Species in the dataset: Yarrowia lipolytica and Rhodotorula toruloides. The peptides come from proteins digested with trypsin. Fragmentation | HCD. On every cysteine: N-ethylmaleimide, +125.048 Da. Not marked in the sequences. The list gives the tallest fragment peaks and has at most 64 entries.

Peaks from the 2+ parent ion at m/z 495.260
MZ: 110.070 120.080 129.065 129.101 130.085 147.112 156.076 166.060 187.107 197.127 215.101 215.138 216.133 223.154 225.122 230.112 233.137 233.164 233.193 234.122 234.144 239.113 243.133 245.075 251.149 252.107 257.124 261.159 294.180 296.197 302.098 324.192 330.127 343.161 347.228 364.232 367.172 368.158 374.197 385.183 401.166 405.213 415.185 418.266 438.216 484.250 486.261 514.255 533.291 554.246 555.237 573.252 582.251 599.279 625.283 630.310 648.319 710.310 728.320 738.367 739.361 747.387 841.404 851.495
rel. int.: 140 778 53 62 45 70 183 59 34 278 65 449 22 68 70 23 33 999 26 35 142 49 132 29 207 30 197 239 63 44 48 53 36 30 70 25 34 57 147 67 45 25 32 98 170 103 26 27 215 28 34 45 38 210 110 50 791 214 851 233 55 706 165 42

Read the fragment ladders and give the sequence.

The neutral mass is 988.505 Da for the 2+ precursor at m/z 495.260.

y series, read from the C-terminus, beginning at water plus a proton (19.018):
y1 147.112: +128.094 = K
y2 234.144: +87.032 = S
y3 347.228: +113.084 = L/I
y4 418.266: +71.038 = A
y5 533.291: +115.025 = D
y6 648.319: +115.028 = D
y7 747.387: +99.068 = V
Subtract the last y ion from the whole peptide (MH+): 242.13 = possibly E + L/I, or K + N (order not shown)

Together the steps give [242.13 Da]VDDALSK, with each open stretch written as its mass. Mass does not tell L from I, so L stands for either.

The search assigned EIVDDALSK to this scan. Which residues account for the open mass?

242.13: EI, 242.127 by calculation
Peptide mass: 988.508 Da (calculated).

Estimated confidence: near certain, 99%
Fragment ions: y1 147.112; y2 234.144; y3 347.228; y4 418.266; y5 533.291; y6 648.319; y7 747.387; y7++ 374.197; b2 243.133; y1-H2O 129.101; y1-NH3 130.085; y2-H2O 216.133; y6-H2O 630.310; b2-H2O 225.122; b3-H2O 324.192; b5-H2O 554.246; b6-H2O 625.283; b7-H2O 738.367; a2 215.138; int DDA 302.098; int VDD 330.127; int VDDA 401.166